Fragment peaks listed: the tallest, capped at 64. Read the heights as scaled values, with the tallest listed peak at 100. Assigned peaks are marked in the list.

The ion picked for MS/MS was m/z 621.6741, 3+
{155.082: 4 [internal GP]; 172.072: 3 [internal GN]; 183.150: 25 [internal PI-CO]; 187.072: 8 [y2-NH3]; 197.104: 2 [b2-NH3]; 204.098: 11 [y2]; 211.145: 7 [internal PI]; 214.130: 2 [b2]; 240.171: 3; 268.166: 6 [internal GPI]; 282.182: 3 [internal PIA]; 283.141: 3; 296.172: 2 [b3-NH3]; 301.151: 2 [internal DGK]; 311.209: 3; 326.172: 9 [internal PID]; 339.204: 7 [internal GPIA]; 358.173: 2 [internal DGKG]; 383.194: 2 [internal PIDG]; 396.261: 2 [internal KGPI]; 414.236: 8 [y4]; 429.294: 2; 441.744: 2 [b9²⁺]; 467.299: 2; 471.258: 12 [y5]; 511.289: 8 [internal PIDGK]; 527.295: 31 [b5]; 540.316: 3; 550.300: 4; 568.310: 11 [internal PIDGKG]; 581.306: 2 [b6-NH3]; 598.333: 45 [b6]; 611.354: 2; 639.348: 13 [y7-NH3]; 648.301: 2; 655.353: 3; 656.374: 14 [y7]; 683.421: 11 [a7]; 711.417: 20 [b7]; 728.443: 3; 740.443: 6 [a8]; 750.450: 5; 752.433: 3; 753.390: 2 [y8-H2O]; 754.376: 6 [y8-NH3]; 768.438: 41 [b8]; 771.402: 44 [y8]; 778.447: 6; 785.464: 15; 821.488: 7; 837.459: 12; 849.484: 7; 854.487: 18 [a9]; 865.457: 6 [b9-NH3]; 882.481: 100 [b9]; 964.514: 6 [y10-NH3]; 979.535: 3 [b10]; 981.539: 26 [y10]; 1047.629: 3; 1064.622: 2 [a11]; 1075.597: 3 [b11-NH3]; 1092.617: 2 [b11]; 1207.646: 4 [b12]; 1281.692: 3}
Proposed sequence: GRVVDALGNPIDGKGPIAN
Assignment confidence: secure
Other contenders: nothing close
Mods: none; Formula: C80H135N25O26; Monoisotopic mass: 1862.0010 Da; Error: -0.3 ppm; Matched intensity: 86%; Bonds covered: 12 of 18; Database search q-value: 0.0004; Source protein: ATP synthase subunit alpha, mitochondrial (atp-1, Q9XXK1)

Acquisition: The specimen is from Caenorhabditis elegans. Sample details: strain: syp-4::ha(ie29); gfp::cosa-1(meIs8); genotype: HA-tagged SYP-4, GFP-tagged COSA-1; material: meiotic nuclei from germline; time: young adult (48 hours after L1); medium: peptone-enriched nematode growth medium with E. coli OP50; treatment: bait: anti-HA antibody (SYP-4::HA); extract: anti-HA immunoprecipitation, in-gel digestion. The peptides result from digestion with chymotrypsin.